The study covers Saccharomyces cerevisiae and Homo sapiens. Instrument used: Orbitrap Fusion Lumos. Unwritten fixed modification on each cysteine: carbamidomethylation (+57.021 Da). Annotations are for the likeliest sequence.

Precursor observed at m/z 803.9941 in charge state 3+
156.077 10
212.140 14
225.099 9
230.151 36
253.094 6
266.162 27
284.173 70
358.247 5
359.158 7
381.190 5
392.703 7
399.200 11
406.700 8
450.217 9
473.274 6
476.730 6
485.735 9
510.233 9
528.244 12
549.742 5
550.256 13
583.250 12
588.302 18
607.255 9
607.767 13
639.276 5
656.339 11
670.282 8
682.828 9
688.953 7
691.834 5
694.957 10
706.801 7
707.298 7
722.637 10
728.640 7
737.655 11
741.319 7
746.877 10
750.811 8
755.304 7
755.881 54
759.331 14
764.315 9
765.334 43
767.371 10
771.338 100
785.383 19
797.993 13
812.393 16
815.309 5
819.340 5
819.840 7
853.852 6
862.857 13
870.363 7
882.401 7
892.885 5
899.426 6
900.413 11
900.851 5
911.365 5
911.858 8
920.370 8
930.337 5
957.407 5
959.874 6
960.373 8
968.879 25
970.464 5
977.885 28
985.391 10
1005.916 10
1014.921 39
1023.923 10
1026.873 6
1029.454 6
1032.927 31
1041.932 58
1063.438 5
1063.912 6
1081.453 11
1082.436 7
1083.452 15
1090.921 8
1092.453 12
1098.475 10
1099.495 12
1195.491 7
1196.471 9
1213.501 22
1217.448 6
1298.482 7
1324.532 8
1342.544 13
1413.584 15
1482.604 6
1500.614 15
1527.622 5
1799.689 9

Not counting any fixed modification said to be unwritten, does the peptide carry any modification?
Yes. Mods: phosphorylation on S12.

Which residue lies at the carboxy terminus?
Lysine [K].

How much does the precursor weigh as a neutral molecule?
Computed: 2408.960 Da. Method: (m/z − 1.00728) × 3.

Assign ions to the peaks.
771.34 precursor-H3PO4^3; 284.17 y2; 1041.93 y18-H3PO4^2; 1014.92 b18-H3PO4^2; 230.15 b2; 977.89 y17-H3PO4^2; 266.16 y2-H2O; 1213.50 y10-H3PO4; 785.38 y6; 588.30 b5; 812.39 b7; 1500.61 y13-H3PO4; 1413.58 y12-H3PO4; 1083.45 b19-H3PO4^2; 212.14 b2-H2O; 862.86 y15-H3PO4^2; 1342.54 y11-H3PO4; 797.99 precursor-H2O^3; 607.77 b11^2; 550.26 b10^2; 1099.50 y9-H3PO4 M+1; 528.24 y4; 656.34 y5; 900.41 y7; 399.20 y3; 767.37 y6-H2O; 1098.48 y9-H3PO4; 510.23 y4-H2O; 485.74 b9^2; 764.32 b14-H3PO4^2; 607.26 y10-H3PO4^2; 450.22 b8^2; 225.10 internal SH; 750.81 y13-H3PO4^2; 920.37 y16-H3PO4^2; 1090.92 y18^2; 406.70 b7^2; 882.40 b8-NH3; 707.30 y12-H3PO4^2; 706.80 b13-H3PO4^2; 819.84 y14-H3PO4^2 M+1; 359.16 internal KDD; 899.43 b8; 253.09 internal DH; 473.27 b4; 476.73 b9-H2O^2; 1063.91 b18^2; 1026.87 y17^2; 1029.45 y8; 549.74 y9-H3PO4^2; 892.89 b16-H3PO4^2; 819.34 y14-H3PO4^2; 358.25 b3; 1527.62 b14-H3PO4; 381.19 y3-H2O; 970.46 b9; 957.41 b17-H3PO4^2

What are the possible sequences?
TKKDDSHSAEDS(ph)EDEKEDHK
Match confidence: confident

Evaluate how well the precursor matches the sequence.
Taking 803.9941 as the calculated m/z, the error equals 0.0 ppm.

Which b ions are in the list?
b2, b3, b4, b5, b7, b8, b9, b10, b11 and b18.

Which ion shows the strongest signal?
m/z 771.338, ion precursor-H3PO4^3, the whole peptide after loss of phosphoric acid.